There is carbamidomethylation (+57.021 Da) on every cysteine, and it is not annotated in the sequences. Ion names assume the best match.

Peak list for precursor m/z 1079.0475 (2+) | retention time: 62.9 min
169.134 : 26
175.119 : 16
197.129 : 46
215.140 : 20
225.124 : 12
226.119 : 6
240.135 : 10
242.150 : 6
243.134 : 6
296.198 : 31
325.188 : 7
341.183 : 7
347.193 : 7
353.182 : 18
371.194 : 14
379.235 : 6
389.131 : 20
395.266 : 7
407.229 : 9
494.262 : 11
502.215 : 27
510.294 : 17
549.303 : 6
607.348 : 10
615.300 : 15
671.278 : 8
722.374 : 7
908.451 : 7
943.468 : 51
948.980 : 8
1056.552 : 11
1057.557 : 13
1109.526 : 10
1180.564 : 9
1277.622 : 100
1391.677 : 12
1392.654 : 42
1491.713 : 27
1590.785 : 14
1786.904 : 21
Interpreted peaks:
m/z 347.193: y3
m/z 494.262: y4
m/z 607.348: y5
m/z 722.374: y6
m/z 908.451: y7
m/z 1109.526: y9
m/z 1180.564: y10
m/z 1277.622: y11
m/z 1392.654: y12
m/z 1491.713: y13
m/z 1590.785: y14
m/z 1786.904: y16
m/z 243.134: b2
m/z 371.194: b3
m/z 948.980: y17-H2O^2
m/z 225.124: b2-H2O
m/z 353.182: b3-H2O
m/z 549.303: b5-H2O
m/z 215.140: a2
m/z 169.134: PV-CO internal
m/z 197.129: PV internal
m/z 226.119: QP internal
m/z 242.150: IQ internal
m/z 296.198: PVV internal
m/z 325.188: QPV internal
m/z 395.266: PVVV internal
m/z 510.294: PVVVD internal
m/z 671.278: PASNWD internal
Interpretation: EIQPVVVDPASNWDLFAEK (very high)
PTMs: none
Theoretical neutral mass: 2156.0790 Da
Precursor mass error: +0.7 ppm
Matched intensity: 72%
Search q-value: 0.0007
Protein match: Urea ABC transporter, urea binding protein UrtA (urtA, A0A0S4KYR4)
Protein positions: 103-121
Taxon: Candidatus Nitrospira
Precursor neutral mass: 2156.080 Da

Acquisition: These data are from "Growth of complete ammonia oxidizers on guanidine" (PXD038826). The sample comes from Candidatus Nitrospira inopinata. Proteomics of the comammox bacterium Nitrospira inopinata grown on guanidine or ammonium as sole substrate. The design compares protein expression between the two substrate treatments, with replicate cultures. Peptides were produced with trypsin as the protease. The spectra come from Q Exactive HF, and fragmentation was by HCD.